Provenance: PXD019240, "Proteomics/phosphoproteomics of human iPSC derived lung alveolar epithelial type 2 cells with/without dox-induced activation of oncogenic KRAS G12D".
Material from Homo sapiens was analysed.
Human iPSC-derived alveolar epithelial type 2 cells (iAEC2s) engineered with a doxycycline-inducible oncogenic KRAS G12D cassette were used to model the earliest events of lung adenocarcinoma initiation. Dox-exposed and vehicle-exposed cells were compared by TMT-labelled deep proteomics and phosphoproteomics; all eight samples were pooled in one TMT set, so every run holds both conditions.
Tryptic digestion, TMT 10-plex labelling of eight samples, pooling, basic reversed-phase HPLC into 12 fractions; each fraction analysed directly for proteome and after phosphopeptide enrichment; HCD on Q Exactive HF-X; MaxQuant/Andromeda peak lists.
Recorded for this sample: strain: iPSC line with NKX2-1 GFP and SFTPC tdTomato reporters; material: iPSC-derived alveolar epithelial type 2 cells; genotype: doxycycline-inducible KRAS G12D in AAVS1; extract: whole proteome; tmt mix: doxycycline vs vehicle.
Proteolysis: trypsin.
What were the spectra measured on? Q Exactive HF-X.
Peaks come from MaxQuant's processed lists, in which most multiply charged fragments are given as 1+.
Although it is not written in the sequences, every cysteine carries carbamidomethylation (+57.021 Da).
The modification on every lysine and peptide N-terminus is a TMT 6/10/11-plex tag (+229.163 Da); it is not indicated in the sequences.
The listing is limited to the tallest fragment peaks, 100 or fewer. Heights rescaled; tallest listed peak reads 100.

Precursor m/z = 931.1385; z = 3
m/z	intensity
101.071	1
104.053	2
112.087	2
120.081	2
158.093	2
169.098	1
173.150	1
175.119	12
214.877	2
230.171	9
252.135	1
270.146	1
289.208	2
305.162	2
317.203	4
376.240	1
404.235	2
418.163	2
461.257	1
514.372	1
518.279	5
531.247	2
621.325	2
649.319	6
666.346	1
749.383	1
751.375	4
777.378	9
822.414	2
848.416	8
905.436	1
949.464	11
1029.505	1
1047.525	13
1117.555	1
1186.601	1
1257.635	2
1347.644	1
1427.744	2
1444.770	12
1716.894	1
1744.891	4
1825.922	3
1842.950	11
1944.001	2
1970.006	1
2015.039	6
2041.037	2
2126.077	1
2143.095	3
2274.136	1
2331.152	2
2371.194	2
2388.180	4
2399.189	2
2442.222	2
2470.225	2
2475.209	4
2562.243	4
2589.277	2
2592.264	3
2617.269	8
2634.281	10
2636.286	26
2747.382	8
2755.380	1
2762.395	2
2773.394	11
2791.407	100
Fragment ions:
175.119  y1 +R
751.375  y7
822.414  y8 +A
1047.525  y10 +PQ
1444.770  y14
1842.950  y18
1944.001  y19 +T
2015.039  y20 +A
2143.095  y21 +Q
2274.136  y22 +M
2331.152  y23 +G
2388.180  y24 +G
2475.209  y25 +S
317.203  b1 +S
404.235  b2 +S
461.257  b3 +G
518.279  b4 +G
649.319  b5 +M
777.378  b6 +Q
848.416  b7 +A
949.464  b8 +T
1117.555  b10 +PA
1347.644  b12 +TE
1744.891  b16
1970.006  b18 +PQ
2041.037  b19 +A
2399.189  b23
2470.225  b24 +A
158.093  y1-17
305.162  y2-17
1186.601  y11-17
1257.635  y12-17
1427.744  y14-17
1825.922  y18-17
2126.077  y21-17
289.208  a1
376.240  a2
621.325  a5
749.383  a6
1716.894  a16
2371.194  a23
2442.222  a24
2791.407  parent
169.098  int(PA)
252.135  int(ATP-18)
270.146  int(ATP)
101.071  Imm-Q
104.053  Imm-M
112.087  Imm-R-17
120.081  Imm-F
230.171  intact tag
Peptide call: SSGGMQATPATEGLARPQAPSSSAFR
Probability correct: 99%
Competing matches: none in contention
Modifications: only the fixed ones | Formula: C114[13C]4H192N35[15N]O40S | Calculated monoisotopic mass: 2790.3922 Da | Mass error: +0.5 ppm | Explained intensity: 76% | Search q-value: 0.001 | From protein: Zinc finger protein 219 (ZNF219, Q9P2Y4) | Measured neutral mass: 2790.394 Da | Residues the ladder does not order: P9-A10, T11-E12, G13-R16, P17-Q18, P20-S23